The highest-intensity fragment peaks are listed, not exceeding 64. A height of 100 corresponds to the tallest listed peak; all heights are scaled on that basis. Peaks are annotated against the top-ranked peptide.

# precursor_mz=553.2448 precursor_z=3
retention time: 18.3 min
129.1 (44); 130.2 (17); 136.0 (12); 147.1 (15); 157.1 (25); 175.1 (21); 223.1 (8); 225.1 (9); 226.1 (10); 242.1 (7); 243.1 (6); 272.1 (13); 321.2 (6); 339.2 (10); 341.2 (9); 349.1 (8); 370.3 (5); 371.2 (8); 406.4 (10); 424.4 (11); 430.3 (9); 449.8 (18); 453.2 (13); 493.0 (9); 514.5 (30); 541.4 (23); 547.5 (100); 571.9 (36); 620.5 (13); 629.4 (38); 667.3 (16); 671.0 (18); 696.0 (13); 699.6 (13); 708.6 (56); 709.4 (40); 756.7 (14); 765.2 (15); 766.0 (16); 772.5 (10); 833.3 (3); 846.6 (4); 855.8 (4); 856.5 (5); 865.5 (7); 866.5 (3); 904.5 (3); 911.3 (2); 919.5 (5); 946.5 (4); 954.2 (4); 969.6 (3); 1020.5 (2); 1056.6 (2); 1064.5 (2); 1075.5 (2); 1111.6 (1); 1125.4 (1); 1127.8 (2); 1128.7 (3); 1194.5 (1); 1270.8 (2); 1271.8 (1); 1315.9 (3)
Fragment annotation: y1 at 175.1; y6^2 at 406.4; y7^2 at 449.8; y8^2 at 514.5; y9^2 at 571.9; y10^2 at 629.4; y12^2 at 708.6; y13^2 at 765.2; b8^2 at 424.4; y1-H2O at 157.1; y10-H2O^2 at 620.5; y11-H2O^2 at 671.0; b2-H2O at 225.1; b2-NH3 at 226.1; y2 or a3 at 272.1; p-H2O^3 at 547.5; immonium Y at 136.0
Top candidate: QNGTDDESYGYRPR (confidence 0.99)
Mods: none
Calculated mass: 1656.7128 Da
Precursor mass error: -0.2 ppm
Matched intensity: 53%
Backbone bonds with an ion: 8 of 13
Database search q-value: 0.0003
From protein: FRY like transcription coactivator (Fryl, F8VQ05)
Protein positions: 85-98
Observed mass: 1656.713 Da
Order taken from the database: G3-T4, Y9-P13

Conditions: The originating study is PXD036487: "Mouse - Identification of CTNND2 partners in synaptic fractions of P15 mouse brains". The sample analysed here came from Mus musculus. enzyme=trypsin. Instrument and fragmentation method: Orbitrap Fusion, HCD. Fragment tolerance: 0.5 m/z.